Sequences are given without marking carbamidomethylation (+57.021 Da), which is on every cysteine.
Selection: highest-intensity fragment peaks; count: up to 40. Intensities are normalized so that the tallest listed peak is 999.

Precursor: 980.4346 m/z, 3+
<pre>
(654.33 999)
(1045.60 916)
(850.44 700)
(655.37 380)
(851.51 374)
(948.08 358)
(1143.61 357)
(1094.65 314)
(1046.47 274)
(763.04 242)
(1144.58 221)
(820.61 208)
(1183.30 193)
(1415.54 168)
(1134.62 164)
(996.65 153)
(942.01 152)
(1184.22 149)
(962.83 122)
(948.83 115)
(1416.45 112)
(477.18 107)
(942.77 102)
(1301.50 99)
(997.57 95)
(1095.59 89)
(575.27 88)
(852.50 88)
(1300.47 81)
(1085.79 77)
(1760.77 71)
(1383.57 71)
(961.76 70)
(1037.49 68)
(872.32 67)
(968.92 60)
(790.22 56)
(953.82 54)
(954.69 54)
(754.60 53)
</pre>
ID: TYET(ph)PPPS(ph)PGLDPTFSNQPVPPDAVR (confidence 50%); else TY(ph)ETPPPS(ph)PGLDPTFSNQPVPPDAVR (confidence 25%); else T(ph)YETPPPS(ph)PGLDPTFSNQPVPPDAVR (confidence 15%)
Protein's organism: Mus musculus
Annotated peaks, taking the likeliest candidate: y6 (654.33), y8 (850.44), y14(2+) (763.04), y15(2+) (820.61), y18(2+) (953.82), b4 (575.27), b11 (1300.47), b12 (1415.54), b15 (1760.77), b18(2+) (1045.60), b20(2+) (1143.61), b25(2+) (1383.57), b4-H3PO4 (477.18), b18-H3PO4(2+) (996.65), y21(2+) or b20-H2O(2+) (1134.62), y22(2+) or b21-H2O(2+) (1183.30), parent-H3PO4(3+) (948.08), y6 iso1 (655.37), y8 iso1 (851.51), b12 iso1 (1416.45)

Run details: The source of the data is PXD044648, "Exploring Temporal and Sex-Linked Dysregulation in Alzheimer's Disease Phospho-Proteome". In terms of species, the sample is from Mus musculus. Recorded for this sample: material: hippocampus; time: 9 months of age; extract: TiO2-enriched phosphopeptides. Protease used: trypsin. Instrument = LTQ Orbitrap Elite; fragmentation = CID. MS2 resolution: low (0.5 m/z tolerance).